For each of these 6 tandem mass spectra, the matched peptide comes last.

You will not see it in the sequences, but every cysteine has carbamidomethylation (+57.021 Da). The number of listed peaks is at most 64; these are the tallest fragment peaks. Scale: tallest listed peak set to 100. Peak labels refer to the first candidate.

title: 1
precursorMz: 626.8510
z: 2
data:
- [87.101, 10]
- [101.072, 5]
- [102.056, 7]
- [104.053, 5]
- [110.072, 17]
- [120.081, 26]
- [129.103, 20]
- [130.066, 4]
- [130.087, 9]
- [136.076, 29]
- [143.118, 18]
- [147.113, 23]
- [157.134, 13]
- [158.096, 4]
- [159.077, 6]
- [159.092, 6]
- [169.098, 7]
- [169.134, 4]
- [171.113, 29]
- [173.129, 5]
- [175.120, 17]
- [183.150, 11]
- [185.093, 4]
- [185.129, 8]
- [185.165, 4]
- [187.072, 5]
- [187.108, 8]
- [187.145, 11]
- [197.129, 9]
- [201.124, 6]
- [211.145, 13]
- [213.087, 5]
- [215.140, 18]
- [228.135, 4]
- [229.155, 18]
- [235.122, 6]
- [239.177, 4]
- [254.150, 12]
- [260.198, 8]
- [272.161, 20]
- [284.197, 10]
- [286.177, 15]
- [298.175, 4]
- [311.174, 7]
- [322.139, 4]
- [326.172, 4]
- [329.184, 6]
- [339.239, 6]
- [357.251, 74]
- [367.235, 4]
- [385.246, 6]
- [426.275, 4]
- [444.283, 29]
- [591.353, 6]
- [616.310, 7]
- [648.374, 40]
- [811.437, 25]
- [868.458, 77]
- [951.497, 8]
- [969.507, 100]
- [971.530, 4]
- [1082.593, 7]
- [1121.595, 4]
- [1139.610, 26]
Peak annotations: 147.11: y1 +K, 260.20: y2 +L, 357.25: y3 +P, 444.28: y4 +S, 591.35: y5 +F, 648.37: y6 +G, 811.44: y7 +Y, 868.46: y8 +G, 969.51: y9 +T, 1082.59: y10 +I, 1139.61: y11 +G, 171.11: b2 +LG, 284.20: b3 +I, 385.25: b4 +T, 129.10: y1-H2O, 130.09: y1-NH3, 339.24: y3-H2O, 426.28: y4-H2O, 951.50: y9-H2O, 1121.60: y11-H2O, 367.24: b4-H2O, 143.12: a2, 159.08: internal-TG, 183.15: internal-PL-CO, 185.09: internal-SP, 187.15: internal-IT-CO, 197.13: internal-IT-H2O, 211.15: internal-PL, 215.14: internal-IT, 254.15: internal-GIT-H2O, 272.16: internal-GIT, 298.18: internal-SPL, 322.14: internal-TGY, 329.18: internal-GITG, 120.08: imm F, 136.08: imm Y
Best hit: LGITGYGFSPLK
Est. probability: 99%
Theoretical neutral mass: 1251.6863 Da
Precursor mass error: +0.9 ppm
Matched intensity: 77%
Bond coverage: 11 of 11
Observed mass: 1251.687 Da
Residues whose order the peaks leave open: none

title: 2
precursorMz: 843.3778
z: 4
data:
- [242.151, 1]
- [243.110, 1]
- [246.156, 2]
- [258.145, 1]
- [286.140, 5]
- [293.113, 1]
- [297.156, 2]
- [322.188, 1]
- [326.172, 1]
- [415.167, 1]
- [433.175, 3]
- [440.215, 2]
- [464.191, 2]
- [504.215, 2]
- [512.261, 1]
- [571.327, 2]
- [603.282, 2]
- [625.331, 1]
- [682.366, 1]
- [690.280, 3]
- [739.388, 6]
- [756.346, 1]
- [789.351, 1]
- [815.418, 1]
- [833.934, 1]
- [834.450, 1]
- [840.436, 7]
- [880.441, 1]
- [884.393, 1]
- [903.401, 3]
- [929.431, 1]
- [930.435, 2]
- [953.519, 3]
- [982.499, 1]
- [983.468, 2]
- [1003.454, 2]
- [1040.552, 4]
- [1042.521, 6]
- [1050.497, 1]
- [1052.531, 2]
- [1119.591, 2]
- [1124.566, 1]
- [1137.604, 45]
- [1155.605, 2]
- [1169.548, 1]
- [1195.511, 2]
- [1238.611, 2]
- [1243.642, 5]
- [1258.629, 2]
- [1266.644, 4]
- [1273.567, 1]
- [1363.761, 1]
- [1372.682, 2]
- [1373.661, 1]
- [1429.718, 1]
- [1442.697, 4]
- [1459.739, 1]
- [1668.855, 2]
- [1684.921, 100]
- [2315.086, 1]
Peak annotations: 246.16: y2 +AR, 512.26: y4 +HE, 682.37: y6 +GL, 739.39: y7 +G, 840.44: y8 +T, 953.52: y9 +L, 1040.55: y10 +S, 1137.60: y11 +P, 1266.64: y12 +E, 1429.72: y13 +Y, 286.14: b3 +DGL, 433.18: b4 +M[Oxidation], 504.22: b5 +A, 1119.59: y11-H2O, 983.47: y18-H2O^2+, 2315.09: y22-NH3, 415.17: b4-H2O, 440.22: b5-CH4SO, 603.28: b6-CH4SO, 258.15: a3, 326.17: internal-PEV, 464.19: internal-PHGGD
Best hit: DGLM[Oxidation]AYEQDPHGGDPEVNYEPSLTGGLHEAR
Est. probability: 90%
Theoretical neutral mass: 3369.4844 Da
Precursor mass error: -0.7 ppm
Matched intensity: 38%
Bond coverage: 13 of 30
Observed mass: 3369.482 Da
Residues whose order the peaks leave open: D1-L3, Y6-N18, G26-L27, H28-E29, A30-R31

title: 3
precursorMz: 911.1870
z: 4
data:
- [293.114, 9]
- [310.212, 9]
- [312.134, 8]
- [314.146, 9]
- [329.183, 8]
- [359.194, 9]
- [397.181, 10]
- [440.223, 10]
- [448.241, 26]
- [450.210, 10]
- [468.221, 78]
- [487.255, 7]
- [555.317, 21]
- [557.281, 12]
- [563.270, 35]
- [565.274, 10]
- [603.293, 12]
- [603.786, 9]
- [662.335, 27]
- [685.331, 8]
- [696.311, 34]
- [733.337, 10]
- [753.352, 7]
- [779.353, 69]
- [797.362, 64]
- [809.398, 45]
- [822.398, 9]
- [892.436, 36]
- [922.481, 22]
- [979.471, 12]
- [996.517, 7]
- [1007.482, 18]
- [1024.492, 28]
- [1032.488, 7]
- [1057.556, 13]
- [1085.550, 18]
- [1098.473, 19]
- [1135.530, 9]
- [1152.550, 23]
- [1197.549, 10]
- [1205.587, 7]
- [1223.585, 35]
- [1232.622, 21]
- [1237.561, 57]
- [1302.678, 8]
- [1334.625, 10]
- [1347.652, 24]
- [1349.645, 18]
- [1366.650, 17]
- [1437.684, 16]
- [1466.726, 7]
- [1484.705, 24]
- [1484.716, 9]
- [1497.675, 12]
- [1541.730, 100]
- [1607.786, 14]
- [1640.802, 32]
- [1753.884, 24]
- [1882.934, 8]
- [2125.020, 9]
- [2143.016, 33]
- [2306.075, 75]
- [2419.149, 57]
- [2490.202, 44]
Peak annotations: 448.24: y4, 563.27: y5 +D, 662.34: y6 +V, 809.40: y7 +F, 922.48: y8 +L, 1085.55: y9 +Y, 1232.62: y10 +F, 1347.65: y11 +D, 1484.71: y12 +H, 1541.73: y13 +G, 1640.80: y14 +V, 1753.88: y15 +L, 1882.93: y16 +E, 1007.48: y17^2+ +M, 2143.02: y18 +E, 2306.08: y19 +Y, 2419.15: y20 +L, 2490.20: y21 +A, 1366.65: y23^2+ +NQ, 397.18: b4, 468.22: b5 +A, 565.27: b6 +P, 696.31: b7 +M, 797.36: b8 +T, 1024.49: b10 +LN, 1152.55: b11 +Q, 1223.59: b12 +A, 359.19: y3-H2O, 2125.02: y18-H2O, 450.21: b5-H2O, 779.35: b8-H2O, 892.44: b9-H2O, 1135.53: b11-NH3, 1205.59: b12-H2O, 603.29: b12-H2O^2+, 603.79: b12-NH3^2+, 440.22: a5, 293.11: internal-YE, 314.15: internal-NQA, 329.18: internal-TLN, 557.28: internal-PMTLN, 685.33: internal-PMTLNQ
Best hit: THSAAPMTLNQALYEMELVGHDFYLFVDAETK
Est. probability: 99%
Theoretical neutral mass: 3640.7218 Da
Precursor mass error: -0.8 ppm
Matched intensity: 80%
Bond coverage: 25 of 31
Observed mass: 3640.719 Da
Residues whose order the peaks leave open: T1-A4, A29-K32

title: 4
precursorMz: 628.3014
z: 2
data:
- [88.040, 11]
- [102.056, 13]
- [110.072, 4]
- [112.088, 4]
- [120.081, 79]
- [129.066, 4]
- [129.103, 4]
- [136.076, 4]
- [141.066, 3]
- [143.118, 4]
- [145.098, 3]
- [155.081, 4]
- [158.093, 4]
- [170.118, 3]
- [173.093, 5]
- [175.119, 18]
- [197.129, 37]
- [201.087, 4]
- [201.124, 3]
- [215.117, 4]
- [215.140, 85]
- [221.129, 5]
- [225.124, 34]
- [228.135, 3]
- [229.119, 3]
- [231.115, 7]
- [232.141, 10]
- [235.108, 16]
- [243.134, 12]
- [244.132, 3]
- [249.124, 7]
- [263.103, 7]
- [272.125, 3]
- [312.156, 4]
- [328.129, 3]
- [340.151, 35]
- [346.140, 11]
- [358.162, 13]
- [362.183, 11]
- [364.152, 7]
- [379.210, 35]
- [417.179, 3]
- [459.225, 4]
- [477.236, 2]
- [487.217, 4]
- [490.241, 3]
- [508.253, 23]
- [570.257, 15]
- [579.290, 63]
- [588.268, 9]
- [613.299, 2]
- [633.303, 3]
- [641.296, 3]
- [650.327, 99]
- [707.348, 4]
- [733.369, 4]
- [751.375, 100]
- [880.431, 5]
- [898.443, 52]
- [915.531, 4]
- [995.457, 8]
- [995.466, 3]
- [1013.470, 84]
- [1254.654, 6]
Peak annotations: 175.12: y1 +R, 232.14: y2 +G, 379.21: y3 +F, 508.25: y4 +E, 579.29: y5 +A, 650.33: y6 +A, 751.38: y7 +T, 898.44: y8 +F, 1013.47: y9 +D, 243.13: b2 +EL, 358.16: b3 +D, 158.09: y1-NH3, 215.12: y2-NH3, 362.18: y3-NH3, 490.24: y4-H2O, 633.30: y6-NH3, 733.37: y7-H2O, 880.43: y8-H2O, 995.46: y9-H2O, 225.12: b2-H2O, 340.15: b3-H2O, 487.22: b4-H2O, 588.27: b5-H2O, 102.06: a1, 215.14: a2, 145.10: internal-TA-CO, 155.08: internal-TA-H2O, 173.09: internal-TA, 201.09: internal-AE, 201.12: internal-LD-CO, 221.13: internal-FT-CO, 229.12: internal-LD, 231.12: internal-FT-H2O, 235.11: internal-DF-CO, 244.13: internal-TAA, 249.12: internal-FT, 263.10: internal-DF, 272.13: internal-AAE, 346.14: internal-DFT-H2O, 364.15: internal-DFT, 477.24: internal-LDFT, 88.04: imm D, 112.09: imm R-NH3, 120.08: imm F
Best hit: ELDFTAAEFGR
Est. probability: 99%
Theoretical neutral mass: 1254.5881 Da
Precursor mass error: +0.1 ppm
Matched intensity: 89%
Bond coverage: 9 of 10
Observed mass: 1254.588 Da
Residues whose order the peaks leave open: E1-L2

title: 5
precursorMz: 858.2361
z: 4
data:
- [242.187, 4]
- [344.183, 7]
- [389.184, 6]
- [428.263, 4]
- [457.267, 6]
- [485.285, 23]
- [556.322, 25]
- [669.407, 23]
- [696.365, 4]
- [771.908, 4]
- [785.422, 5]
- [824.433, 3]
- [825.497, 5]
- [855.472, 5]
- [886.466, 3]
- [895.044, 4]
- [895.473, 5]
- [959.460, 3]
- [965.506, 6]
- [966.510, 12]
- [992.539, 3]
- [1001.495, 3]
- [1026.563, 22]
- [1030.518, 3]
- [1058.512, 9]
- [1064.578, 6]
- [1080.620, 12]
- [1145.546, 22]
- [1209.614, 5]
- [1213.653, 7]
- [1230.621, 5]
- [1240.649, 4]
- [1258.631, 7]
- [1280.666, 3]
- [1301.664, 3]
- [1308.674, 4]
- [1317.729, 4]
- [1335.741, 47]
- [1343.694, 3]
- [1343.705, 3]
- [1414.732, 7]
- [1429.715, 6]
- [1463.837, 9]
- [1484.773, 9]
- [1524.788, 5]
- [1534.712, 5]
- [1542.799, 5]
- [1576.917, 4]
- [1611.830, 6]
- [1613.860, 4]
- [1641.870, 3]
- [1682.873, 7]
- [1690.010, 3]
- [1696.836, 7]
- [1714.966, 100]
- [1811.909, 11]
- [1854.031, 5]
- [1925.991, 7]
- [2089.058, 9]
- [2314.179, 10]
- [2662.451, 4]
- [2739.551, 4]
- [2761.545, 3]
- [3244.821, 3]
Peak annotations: 428.26: y4, 485.29: y5 +G, 556.32: y6 +A, 669.41: y7 +I, 825.50: y9 +GV, 1080.62: y12 +PGT, 1335.74: y15 +PAS, 1463.84: y16 +K, 1576.92: y17 +L, 1690.01: y18 +L, 895.04: y19^2+ +V, 1343.69: b13, 1414.73: b14 +A, 1542.80: b16 +AG, 771.91: b16^2+, 1641.87: b17 +V, 1854.03: b19 +VL, 2662.45: b28, 2761.55: b29 +V, 1317.73: y15-H2O, 1524.79: b16-H2O
Best hit: IAGTIPHPIQGEEAAGVVLLKPASPGTGVIAGGPVR
Est. probability: 90%
Theoretical neutral mass: 3428.9144 Da
Precursor mass error: +0.3 ppm
Matched intensity: 36%
Bond coverage: 15 of 35
Observed mass: 3428.915 Da
Residues whose order the peaks leave open: I1-E13, A15-G16, P22-S24, P25-T27, G33-R36

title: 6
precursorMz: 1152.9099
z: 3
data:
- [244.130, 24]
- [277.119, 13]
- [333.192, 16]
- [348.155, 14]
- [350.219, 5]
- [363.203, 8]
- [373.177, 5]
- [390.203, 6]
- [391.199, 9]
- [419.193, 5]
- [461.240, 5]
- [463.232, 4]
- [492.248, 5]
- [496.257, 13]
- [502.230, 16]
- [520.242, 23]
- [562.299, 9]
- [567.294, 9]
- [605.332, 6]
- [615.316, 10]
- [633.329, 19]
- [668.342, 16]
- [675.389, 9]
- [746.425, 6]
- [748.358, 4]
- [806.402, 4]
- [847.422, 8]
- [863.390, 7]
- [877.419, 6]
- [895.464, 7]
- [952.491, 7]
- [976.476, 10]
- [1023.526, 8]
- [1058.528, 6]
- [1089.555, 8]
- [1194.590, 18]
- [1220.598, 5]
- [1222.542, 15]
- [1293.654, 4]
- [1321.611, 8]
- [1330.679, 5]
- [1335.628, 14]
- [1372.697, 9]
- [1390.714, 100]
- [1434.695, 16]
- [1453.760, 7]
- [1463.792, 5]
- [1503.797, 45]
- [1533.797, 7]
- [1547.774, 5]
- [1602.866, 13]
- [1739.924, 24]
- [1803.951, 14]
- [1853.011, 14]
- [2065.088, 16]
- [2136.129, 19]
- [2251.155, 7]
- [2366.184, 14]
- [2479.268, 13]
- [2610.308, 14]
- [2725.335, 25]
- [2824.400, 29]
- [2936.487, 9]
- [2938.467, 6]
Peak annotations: 333.19: y2 +WK, 496.26: y3 +Y, 567.29: y4 +A, 668.34: y5 +T, 895.46: y7 +NI, 952.49: y8 +G, 1023.53: y9 +A, 1194.59: y11 +GN, 1293.65: y12 +V, 1390.71: y13 +P, 1503.80: y14 +L, 1602.87: y15 +V, 1739.92: y16 +H, 1853.01: y17 +I, 2065.09: y19 +PD, 2136.13: y20 +A, 2251.16: y21 +D, 2366.18: y22 +D, 2479.27: y23 +L, 2610.31: y24 +M, 2725.34: y25 +D, 2824.40: y26 +V, 244.13: b3 +TAA, 391.20: b4 +F, 520.24: b5 +E, 633.33: b6 +I, 847.42: b8 +VD, 1321.61: b12, 1372.70: y13-H2O, 502.23: b5-H2O, 615.32: b6-H2O, 363.20: a4, 492.25: a5, 605.33: a6, 277.12: internal-FE, 348.16: internal-AFE, 350.22: internal-IHV, 390.20: internal-FEI, 419.19: internal-AAFE, 461.24: internal-AFEI, 463.23: internal-PDIH, 562.30: internal-PDIHV, 675.39: internal-PDIHVL
Best hit: TAAFEIVDMLDDAPDIHVLPVGNAGNITAYWK
Est. probability: 99%
Theoretical neutral mass: 3455.7071 Da
Precursor mass error: +0.2 ppm
Matched intensity: 80%
Bond coverage: 25 of 31
Observed mass: 3455.708 Da
Residues whose order the peaks leave open: T1-A3, P14-D15, G22-N23, N26-I27, W31-K32

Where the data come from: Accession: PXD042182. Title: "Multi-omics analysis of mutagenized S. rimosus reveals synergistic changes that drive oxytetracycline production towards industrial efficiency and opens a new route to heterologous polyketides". Material from Streptomyces rimosus subsp. rimosus was analysed. The peptides result from digestion with trypsin. Source instrument: Q Exactive HF. Peaks come from MaxQuant's processed lists, in which most multiply charged fragments are given as 1+.